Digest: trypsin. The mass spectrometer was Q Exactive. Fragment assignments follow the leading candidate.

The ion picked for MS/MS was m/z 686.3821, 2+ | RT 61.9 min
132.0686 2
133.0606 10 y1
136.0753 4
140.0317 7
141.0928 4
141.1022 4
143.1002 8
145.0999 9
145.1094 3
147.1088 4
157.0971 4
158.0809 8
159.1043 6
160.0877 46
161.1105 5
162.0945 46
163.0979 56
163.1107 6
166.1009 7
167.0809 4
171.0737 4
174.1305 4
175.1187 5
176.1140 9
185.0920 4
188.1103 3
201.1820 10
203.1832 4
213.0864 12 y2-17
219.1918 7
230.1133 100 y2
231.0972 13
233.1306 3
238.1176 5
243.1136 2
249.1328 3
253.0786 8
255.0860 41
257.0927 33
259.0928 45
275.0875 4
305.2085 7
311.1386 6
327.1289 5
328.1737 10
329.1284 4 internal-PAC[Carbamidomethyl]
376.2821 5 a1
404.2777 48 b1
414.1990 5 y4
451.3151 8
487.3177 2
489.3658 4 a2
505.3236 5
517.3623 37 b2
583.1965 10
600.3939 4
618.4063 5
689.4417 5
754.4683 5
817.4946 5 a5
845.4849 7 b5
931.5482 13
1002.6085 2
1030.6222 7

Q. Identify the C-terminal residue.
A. Asparagine (N)

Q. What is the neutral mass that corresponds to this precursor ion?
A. Taking the proton mass 1.00728 off the m/z and then multiplying by 2 gives 1370.750 Da.

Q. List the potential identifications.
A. [iTRAQ8plex]-VIPAC[Carbamidomethyl]LPSPN
Probability correct: 0.98

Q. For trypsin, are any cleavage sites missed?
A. No site was missed.

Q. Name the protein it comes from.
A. Plasminogen (PLG, P00747), residues 681 to 690.

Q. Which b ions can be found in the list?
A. b1, b2 and b5.